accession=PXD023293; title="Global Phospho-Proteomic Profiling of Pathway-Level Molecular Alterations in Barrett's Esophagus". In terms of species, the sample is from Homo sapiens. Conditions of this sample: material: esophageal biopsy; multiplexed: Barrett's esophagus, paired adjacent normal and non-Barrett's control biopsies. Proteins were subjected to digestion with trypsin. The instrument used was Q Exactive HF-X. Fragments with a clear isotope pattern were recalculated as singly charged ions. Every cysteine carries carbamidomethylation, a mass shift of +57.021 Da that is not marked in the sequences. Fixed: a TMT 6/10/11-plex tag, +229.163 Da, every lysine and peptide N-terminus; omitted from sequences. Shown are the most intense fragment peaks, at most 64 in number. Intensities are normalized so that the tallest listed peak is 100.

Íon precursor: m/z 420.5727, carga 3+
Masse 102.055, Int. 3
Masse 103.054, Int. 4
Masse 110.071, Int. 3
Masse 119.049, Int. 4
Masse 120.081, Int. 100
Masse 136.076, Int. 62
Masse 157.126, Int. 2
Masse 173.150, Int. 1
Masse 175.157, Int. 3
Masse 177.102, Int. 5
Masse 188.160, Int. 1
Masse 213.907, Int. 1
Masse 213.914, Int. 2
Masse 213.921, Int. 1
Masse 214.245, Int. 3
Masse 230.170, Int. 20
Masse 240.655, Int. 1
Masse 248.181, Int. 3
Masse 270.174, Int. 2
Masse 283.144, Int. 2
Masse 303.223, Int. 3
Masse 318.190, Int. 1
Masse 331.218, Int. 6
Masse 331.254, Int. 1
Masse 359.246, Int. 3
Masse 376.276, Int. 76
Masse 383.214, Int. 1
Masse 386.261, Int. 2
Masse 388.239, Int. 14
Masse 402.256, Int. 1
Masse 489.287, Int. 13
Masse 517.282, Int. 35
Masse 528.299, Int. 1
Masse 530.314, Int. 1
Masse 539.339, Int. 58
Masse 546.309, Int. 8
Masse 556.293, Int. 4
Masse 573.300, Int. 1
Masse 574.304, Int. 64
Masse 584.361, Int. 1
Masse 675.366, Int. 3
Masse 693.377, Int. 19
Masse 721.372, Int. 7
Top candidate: TGEGFYK
Certainty: 99%
Modified residues: only the fixed ones
Molecular formula: C53[13C]8H92N10[15N]2O16
Theoretical neutral mass: 1258.6963 Da
Mass error: -0.0 ppm
Cleavages seen: 6 of 6
Taxon: Homo sapiens
Measured neutral mass: 1258.696 Da
Fragment assignments:
Masse 102.055, Int. 3 = immonium E
Masse 103.054, Int. 4 = none
Masse 110.071, Int. 3 = none
Masse 119.049, Int. 4 = none
Masse 120.081, Int. 100 = immonium F
Masse 136.076, Int. 62 = immonium Y
Masse 157.126, Int. 2 = none
Masse 173.150, Int. 1 = none
Masse 175.157, Int. 3 = none
Masse 177.102, Int. 5 = none
Masse 188.160, Int. 1 = none
Masse 213.907, Int. 1 = none
Masse 213.914, Int. 2 = none
Masse 213.921, Int. 1 = none
Masse 214.245, Int. 3 = none
Masse 230.170, Int. 20 = tag ion
Masse 240.655, Int. 1 = none
Masse 248.181, Int. 3 = none
Masse 270.174, Int. 2 = y2^2
Masse 283.144, Int. 2 = none
Masse 303.223, Int. 3 = a1
Masse 318.190, Int. 1 = none
Masse 331.218, Int. 6 = b1
Masse 331.254, Int. 1 = none
Masse 359.246, Int. 3 = y1-NH3
Masse 376.276, Int. 76 = y1
Masse 383.214, Int. 1 = none
Masse 386.261, Int. 2 = none
Masse 388.239, Int. 14 = b2
Masse 402.256, Int. 1 = none
Masse 489.287, Int. 13 = a3
Masse 517.282, Int. 35 = b3
Masse 528.299, Int. 1 = none
Masse 530.314, Int. 1 = none
Masse 539.339, Int. 58 = y2
Masse 546.309, Int. 8 = a4
Masse 556.293, Int. 4 = b4-H2O
Masse 573.300, Int. 1 = none
Masse 574.304, Int. 64 = b4
Masse 584.361, Int. 1 = none
Masse 675.366, Int. 3 = none
Masse 693.377, Int. 19 = a5
Masse 721.372, Int. 7 = b5